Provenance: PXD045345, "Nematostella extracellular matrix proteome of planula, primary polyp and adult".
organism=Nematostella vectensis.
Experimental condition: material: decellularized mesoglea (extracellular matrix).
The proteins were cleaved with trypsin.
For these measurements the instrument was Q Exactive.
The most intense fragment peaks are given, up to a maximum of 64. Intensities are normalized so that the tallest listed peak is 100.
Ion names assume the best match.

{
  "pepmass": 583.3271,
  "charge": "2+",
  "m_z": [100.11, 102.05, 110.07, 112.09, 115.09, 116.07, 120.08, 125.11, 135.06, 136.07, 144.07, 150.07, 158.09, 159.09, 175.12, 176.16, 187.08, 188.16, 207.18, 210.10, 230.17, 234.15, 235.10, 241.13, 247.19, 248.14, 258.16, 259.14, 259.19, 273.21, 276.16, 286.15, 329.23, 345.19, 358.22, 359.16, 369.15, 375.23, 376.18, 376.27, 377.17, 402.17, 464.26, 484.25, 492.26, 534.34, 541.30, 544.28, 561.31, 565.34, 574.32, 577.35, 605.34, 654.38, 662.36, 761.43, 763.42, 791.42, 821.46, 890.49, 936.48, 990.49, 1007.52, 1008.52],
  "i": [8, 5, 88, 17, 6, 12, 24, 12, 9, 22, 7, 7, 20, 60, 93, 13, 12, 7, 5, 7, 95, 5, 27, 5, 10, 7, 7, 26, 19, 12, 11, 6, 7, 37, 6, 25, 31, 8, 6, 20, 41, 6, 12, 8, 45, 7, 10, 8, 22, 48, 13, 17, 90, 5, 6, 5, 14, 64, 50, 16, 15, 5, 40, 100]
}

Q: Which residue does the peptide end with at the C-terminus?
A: It is arginine (R).

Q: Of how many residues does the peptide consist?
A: 7 residues in total.

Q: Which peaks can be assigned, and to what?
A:
| m/z | ion |
|---|---|
| 112.09 | immonium R-NH3 |
| 120.08 | immonium F |
| 158.09 | y1-NH3+ |
| 159.09 | immonium W |
| 175.12 | y1+ |
| 230.17 | tag ion |
| 258.16 | int(WV-CO) |
| 259.14 | y2-NH3+ |
| 276.16 | y2+ |
| 286.15 | int(WV) |
| 345.19 | b1+ |
| 375.23 | y3+ |
| 464.26 | a2+ |
| 492.26 | b2+ |
| 544.28 | y4-NH3+ |
| 561.31 | y4+ |
| 574.32 | parent-H2O++ |
| 577.35 | a3+ |
| 605.34 | b3+ |
| 763.42 | a4+ |
| 791.42 | b4+ |
| 821.46 | y6+ |
| 890.49 | b5+ |

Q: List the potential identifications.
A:
1. [+229.1629]-DFIWVTR	99%